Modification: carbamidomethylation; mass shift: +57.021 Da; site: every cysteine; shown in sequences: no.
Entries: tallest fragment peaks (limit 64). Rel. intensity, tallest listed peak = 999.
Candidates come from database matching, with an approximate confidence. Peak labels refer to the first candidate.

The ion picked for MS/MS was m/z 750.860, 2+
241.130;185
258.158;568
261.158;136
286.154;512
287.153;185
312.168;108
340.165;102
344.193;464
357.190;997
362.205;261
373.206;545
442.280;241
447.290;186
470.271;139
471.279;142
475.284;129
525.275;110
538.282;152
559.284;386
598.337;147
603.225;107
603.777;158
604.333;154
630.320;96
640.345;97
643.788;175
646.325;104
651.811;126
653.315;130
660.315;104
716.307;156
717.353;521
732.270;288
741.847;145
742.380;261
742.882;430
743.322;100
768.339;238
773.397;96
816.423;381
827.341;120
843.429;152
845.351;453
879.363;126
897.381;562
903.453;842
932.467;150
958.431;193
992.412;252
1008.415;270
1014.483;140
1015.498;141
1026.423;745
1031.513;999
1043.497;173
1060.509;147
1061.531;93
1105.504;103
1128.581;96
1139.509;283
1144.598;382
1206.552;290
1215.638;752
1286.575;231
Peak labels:
344.193  b3-H2O
362.205  b3
475.284  b4
538.282  y4
603.777  b10++
604.333  b5
643.788  y10++
651.811  b11-NH3++
653.315  y5
660.315  b11++
741.847  precursor-H2O++
768.339  y6
879.363  y7-H2O
897.381  y7
1008.415  y8-H2O
1026.423  y8
1139.509  y9
1206.552  b10
1286.575  y10
Possible sequences: {"LTFLEEDDKDLY": 0.99}
Modified residues: none
Molecular formula: C68H101N13O25
Monoisotopic mass: 1499.7032 Da
Explained intensity: 27%
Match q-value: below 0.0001
Observed mass: 1499.705 Da
Peptide ends: one end was not made by the enzyme
Residues whose order the peaks leave open: L1-T2, K9-D10

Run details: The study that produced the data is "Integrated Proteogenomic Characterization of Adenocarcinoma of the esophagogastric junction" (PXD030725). This one is from Homo sapiens. Sample details: material: esophagogastric junction tissue. Proteins were subjected to digestion with trypsin. Data acquired on autoflex.